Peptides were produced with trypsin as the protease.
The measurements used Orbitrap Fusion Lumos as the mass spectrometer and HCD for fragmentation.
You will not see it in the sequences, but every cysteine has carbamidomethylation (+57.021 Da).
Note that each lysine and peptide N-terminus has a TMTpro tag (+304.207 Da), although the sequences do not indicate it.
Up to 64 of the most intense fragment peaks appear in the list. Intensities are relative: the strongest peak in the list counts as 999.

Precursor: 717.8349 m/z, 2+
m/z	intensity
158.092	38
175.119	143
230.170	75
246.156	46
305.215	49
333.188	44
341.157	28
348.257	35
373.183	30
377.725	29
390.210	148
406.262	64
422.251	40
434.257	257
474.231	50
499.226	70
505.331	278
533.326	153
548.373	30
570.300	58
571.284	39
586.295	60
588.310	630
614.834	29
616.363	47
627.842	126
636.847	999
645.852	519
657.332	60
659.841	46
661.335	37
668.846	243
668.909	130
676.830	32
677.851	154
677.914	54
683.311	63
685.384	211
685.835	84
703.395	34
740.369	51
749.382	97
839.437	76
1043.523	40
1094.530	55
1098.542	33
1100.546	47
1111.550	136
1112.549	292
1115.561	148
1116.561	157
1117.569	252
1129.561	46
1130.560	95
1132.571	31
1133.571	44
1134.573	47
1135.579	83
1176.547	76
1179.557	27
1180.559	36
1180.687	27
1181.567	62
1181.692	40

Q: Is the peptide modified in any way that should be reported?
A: Yes, the peptide is modified: oxidation on M3 and phosphorylation on S4.

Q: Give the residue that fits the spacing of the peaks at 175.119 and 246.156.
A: The distance between the peaks is 71.037, which fits the residue mass of alanine (A), 71.037.

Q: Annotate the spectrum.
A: 175.119 is y1, 246.156 is y2, 333.188 is y3, 390.210 is y4, 588.310 is y6, 434.257 is b1, 533.326 is b2, 158.092 is y1-NH3, 373.183 is y4-NH3, 474.231 is y5-NH3, 570.300 is y6-H2O, 571.284 is y6-NH3, 657.332 is y7-H3PO4, 616.363 is b3-CH4SO, 749.382 is b4-H3PO4, 406.262 is a1, 505.331 is a2, 668.846 is parent-H3PO4 2+, 685.835 is parent-CH4SO 2+, 305.215 is whole tag

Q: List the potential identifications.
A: EVM[Oxidation]S[Phospho]PTGSAR
Probability correct: 99%

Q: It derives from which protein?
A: RNA-binding protein Musashi homolog 1 (MSI1, O43347), residues 188 to 197.

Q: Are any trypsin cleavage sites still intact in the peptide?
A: No site was missed.